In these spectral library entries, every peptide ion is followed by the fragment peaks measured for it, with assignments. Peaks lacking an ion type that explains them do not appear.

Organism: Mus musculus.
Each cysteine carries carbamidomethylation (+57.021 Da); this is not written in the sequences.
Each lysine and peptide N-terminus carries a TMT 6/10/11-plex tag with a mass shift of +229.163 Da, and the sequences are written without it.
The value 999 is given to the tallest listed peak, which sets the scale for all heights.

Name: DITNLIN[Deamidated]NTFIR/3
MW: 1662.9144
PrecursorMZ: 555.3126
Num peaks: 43
120.081 54 imm(F)
158.093 30 y1-NH3
175.120 194 y1
198.088 37 int(TN-H2O)
216.099 32 int(TN)
221.129 16 int(TF-CO)
230.078 55 int(N[Deamidated]N)
230.171 42 whole tag
233.166 44 int(FI-CO)
249.124 15 int(TF)
261.160 21 int(FI)
271.177 74 y2-NH3
288.204 49 y2
313.115 79 int(N[Deamidated]NT-H2O)
331.125 83 int(N[Deamidated]NT)
345.156 18 int(NTF-H2O)
345.198 225 b1
363.167 19 int(NTF)
418.246 41 y3-NH3
430.287 92 a2
435.273 72 y3
458.282 270 b2
478.194 20 int(N[Deamidated]NTF)
531.335 26 a3
536.320 62 y4
541.320 158 b3-H2O
559.330 252 b3
632.354 35 y5-H2O
633.335 70 y5-NH3
645.379 193 a4
650.364 287 y5
655.363 102 b4-H2O
673.373 999 b4
747.381 40 y6-H2O
748.364 92 y6-NH3
758.463 124 a5
765.391 542 y6
769.428 19 b5-NH3
786.458 231 b5
860.463 15 y7-H2O
861.452 20 y7-NH3
878.476 173 y7
991.559 16 y8
Posterior probability: 99%

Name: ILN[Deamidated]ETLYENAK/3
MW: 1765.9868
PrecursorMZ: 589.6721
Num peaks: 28
136.077 999 imm(Y)
226.085 39 int(EN-H2O)
230.173 373 whole tag
244.096 12 int(EN)
265.122 105 int(YE-CO)
293.117 71 int(YE)
315.263 87 a1
343.259 186 b1
376.281 406 y1
428.349 11 a2
447.319 267 y2
456.345 118 b2
544.337 71 y3-NH3
561.364 292 y3
571.373 338 b3
672.396 24 y4-H2O
672.422 32 a4
673.383 58 y4-NH3
690.409 136 y4
700.418 271 b4
773.471 76 a5
783.456 202 b5-H2O
801.467 323 b5
836.447 21 y5-NH3
853.473 57 y5
886.557 45 a6
896.542 39 b6-H2O
914.551 110 b6
Posterior probability: 99%

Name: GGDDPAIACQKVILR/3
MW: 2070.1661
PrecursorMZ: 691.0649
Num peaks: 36
133.044 40 imm(C(cam))
141.103 33 int(PA-CO)
158.093 35 y1-NH3
169.098 91 int(PA)
175.120 271 y1
230.171 520 whole tag
271.177 32 y2-NH3
282.182 35 int(PAI)
287.192 35 b1
288.204 39 y2
401.288 38 y3
459.241 249 b3
500.357 45 y4
574.269 999 b4
608.876 42 y8++
646.357 30 int(CQK)
665.417 31 y9++
671.322 44 b5
714.364 90 a6
717.393 55 int(ACQK)
742.359 387 b6
745.425 31 int(CQKV)
749.463 431 y11++
786.417 61 b11++
827.449 39 a7
835.953 50 b12++
855.444 83 b7
857.615 40 y5
926.481 53 b8
985.676 41 y6
1128.679 34 y7-NH3
1145.707 99 y7
1199.717 50 y8-NH3
1216.744 174 y8
1329.828 48 y9
1497.917 50 y11
Posterior probability: 99%

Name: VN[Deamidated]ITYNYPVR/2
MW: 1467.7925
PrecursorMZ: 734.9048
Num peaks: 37
112.087 52 imm(R-NH3)
136.076 496 imm(Y)
158.093 82 y1-NH3
169.134 204 int(PV-CO)
175.120 433 y1
197.129 167 int(PV)
215.140 50 int(IT)
230.171 999 whole tag
250.119 56 int(YN-CO)
257.161 124 y2-NH3
265.119 50 int(TY)
278.114 99 int(YN)
301.244 221 a1
329.239 158 b1
330.167 58 int(N[Deamidated]IT)
354.214 361 y3-NH3
371.241 186 y3
379.162 53 int(TYN)
444.266 617 b2
517.278 71 y4-NH3
534.305 95 y4
557.351 202 b3
631.321 59 y5-NH3
640.388 115 b4-H2O
648.348 50 y5
658.399 323 b4
793.466 61 a5
803.451 53 b5-H2O
811.413 61 y6
821.463 180 b5
907.513 84 a6
912.459 95 y7
935.506 336 b6
1025.544 358 y8
1070.576 50 a7
1098.571 63 b7
1140.572 132 y9
Posterior probability: 99%

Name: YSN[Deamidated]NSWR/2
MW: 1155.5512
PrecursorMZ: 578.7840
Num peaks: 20
112.087 86 imm(R-NH3)
136.076 305 imm(Y)
158.093 210 y1-NH3
159.092 640 imm(W)
175.120 555 y1
230.171 999 whole tag
344.172 157 y2-NH3
361.199 89 y2
365.239 90 a1
393.234 176 b1
448.231 65 y3
480.267 107 b2
545.248 126 y4-NH3
562.275 505 y4
595.294 528 b3
681.342 68 a4
709.338 353 b4
764.333 124 y6
768.375 210 a5
796.370 186 b5
Posterior probability: 99%

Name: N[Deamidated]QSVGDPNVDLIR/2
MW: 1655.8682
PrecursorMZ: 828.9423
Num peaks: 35
112.087 28 imm(R-NH3)
158.093 51 y1-NH3
175.119 368 y1
212.104 169 int(PN)
213.088 28 int(DP)
230.171 495 whole tag
271.177 53 y2-NH3
288.204 45 y2
311.172 68 int(PNV)
329.146 24 int(NVD)
345.198 280 b1
384.261 27 y3-NH3
401.288 360 y3
426.199 178 int(DPNV)
445.262 68 a2
473.257 137 b2
499.288 29 y4-NH3
516.317 32 y4
532.294 80 a3
539.284 80 int(PNVDL)
542.279 38 b3-H2O
560.289 189 b3
631.362 70 a4
659.358 89 b4
716.379 79 b5
809.453 51 y7-NH3
813.396 37 b6-H2O
814.385 24 b6-NH3
826.480 999 y7
831.406 567 b6
998.529 25 y9
1042.502 60 b8
1184.628 25 y11
1256.597 52 b10
1312.687 32 y12
Posterior probability: 99%